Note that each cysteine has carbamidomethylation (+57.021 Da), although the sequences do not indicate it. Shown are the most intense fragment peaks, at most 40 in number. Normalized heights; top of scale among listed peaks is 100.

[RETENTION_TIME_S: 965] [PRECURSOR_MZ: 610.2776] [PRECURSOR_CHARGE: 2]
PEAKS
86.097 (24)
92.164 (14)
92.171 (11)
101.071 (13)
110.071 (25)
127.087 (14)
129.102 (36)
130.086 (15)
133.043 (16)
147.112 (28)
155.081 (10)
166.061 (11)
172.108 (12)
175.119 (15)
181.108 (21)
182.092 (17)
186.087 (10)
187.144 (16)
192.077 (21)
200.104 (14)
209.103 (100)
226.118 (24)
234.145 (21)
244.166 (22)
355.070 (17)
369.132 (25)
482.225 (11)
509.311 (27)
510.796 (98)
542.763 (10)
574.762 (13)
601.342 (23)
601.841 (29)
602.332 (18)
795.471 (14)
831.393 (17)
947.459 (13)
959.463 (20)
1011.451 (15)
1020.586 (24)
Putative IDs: {"AHCIQQM(+15.99)TSK": 0.90}
Formula: C48H82N16O17S2; Calculated mass: 1218.5485 Da; Precursor error: -6.5 ppm; Bond coverage: 6 of 9; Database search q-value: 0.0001; Order not shown by the fragments: Q5-T8
Fragment annotation:
86.097  Imm-L/I
101.071  Imm-Q
110.071  Imm-H
129.102  y1-H2O
130.086  y1-NH3
133.043  Imm-C(cam)
147.112  y1
181.108  a2
209.103  b2
234.145  y2
369.132  b3
482.225  b4
542.763  y9-CH4SO^2
574.762  y9^2
947.459  y8-CH4SO
1011.451  y8

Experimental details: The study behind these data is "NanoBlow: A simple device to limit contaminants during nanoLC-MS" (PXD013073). Organism of origin: Mus musculus. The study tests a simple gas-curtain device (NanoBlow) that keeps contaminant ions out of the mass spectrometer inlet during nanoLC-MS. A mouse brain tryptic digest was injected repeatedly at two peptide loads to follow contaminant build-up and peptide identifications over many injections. The sample: material: brain tryptic digest; dose: 100 ng peptide injected. Protease for the digest: trypsin. Note that the data were acquired on Q Exactive with HCD fragmentation.